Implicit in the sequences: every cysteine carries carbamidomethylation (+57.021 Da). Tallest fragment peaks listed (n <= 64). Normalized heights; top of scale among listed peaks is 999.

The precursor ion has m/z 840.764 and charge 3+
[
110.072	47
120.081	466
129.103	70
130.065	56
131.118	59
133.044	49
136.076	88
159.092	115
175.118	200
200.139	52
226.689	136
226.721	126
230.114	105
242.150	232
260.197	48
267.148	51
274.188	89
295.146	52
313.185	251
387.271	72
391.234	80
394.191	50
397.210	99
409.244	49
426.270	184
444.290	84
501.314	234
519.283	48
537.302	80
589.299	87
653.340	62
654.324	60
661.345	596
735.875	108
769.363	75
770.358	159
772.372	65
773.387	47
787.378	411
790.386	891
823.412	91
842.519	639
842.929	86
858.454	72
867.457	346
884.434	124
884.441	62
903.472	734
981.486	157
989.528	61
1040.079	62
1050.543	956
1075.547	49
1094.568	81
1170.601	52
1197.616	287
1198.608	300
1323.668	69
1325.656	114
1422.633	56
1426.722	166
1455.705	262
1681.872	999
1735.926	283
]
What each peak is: 120.081 imm(F), 133.044 imm(C(cam)), 175.118 y1, 230.114 internal TQ, 242.150 b2, 267.148 internal FF-CO, 274.188 y2, 295.146 internal FF, 313.185 b3, 387.271 y3, 409.244 b4-NH3, 426.270 b4, 444.290 y4, 501.314 y5, 537.302 internal PPLTQ, 654.324 y11-H2O 2+, 661.345 y6, 769.363 b7-H2O, 770.358 b7-NH3, 772.372 y7-H2O, 787.378 b7, 790.386 y7, 858.454 y15-H2O 2+, 867.457 y15 2+, 884.434 b8, 903.472 y8, 981.486 b9, 1050.543 y9, 1094.568 b10, 1197.616 y10, 1323.668 b12, 1325.656 y11, 1426.722 y12
ID: LQALSNCPPLTQFFLECGGLVR
Match probability: 99%
Modified residues: only the fixed ones
Molecular formula: C112H178N30O32S2
Calculated mass: 2519.2665 Da
Bonds covered: 18 of 21
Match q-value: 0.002
Protein match: Ubiquitin carboxyl-terminal hydrolase 20 (USP20, Q9Y2K6)
Protein's organism: Homo sapiens
Cleavage: one end was not made by the enzyme
Order taken from the database: L1-Q2, S5-C7

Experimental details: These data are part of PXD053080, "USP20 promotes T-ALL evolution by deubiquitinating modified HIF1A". The material is from Homo sapiens. Sample conditions: material: cell lysate immunoprecipitate; genotype: USP20-Flag overexpression; treatment: anti-Flag (USP20-Flag) pull-down. Protease for the digest: trypsin. What were the spectra measured on? Orbitrap Exploris 480. Fragments with a clear isotope pattern were recalculated as singly charged ions.